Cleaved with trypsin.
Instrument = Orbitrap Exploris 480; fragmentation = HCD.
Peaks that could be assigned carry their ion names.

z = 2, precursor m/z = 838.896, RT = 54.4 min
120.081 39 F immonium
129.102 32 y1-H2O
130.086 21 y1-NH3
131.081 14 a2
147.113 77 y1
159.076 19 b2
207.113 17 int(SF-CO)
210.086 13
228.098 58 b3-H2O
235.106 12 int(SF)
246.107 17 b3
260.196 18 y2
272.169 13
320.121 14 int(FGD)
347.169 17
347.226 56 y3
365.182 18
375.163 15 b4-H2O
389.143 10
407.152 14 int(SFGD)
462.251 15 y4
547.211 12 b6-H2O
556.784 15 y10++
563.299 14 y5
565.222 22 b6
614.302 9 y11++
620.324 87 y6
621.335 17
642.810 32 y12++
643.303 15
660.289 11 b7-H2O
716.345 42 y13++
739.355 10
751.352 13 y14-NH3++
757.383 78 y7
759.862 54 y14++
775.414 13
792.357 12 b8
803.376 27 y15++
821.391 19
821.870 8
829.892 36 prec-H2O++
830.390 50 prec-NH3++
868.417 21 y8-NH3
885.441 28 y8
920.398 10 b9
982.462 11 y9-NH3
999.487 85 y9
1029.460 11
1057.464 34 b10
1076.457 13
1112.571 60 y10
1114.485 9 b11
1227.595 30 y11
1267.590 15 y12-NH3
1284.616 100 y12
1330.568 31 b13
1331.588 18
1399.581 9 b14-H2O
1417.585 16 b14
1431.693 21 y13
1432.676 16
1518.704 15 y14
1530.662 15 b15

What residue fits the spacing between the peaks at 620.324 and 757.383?
Measured gap 137.059 versus residue mass 137.059: a match to histidine (H).

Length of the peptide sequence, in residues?
16 residues.

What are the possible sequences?
ASSFGDLNQHGTDSIK (99%)

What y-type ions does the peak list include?
y1, y2, y3, y4, y5, y6, y7, y8, y9, y10, y11, y12, y13, y14 and y15.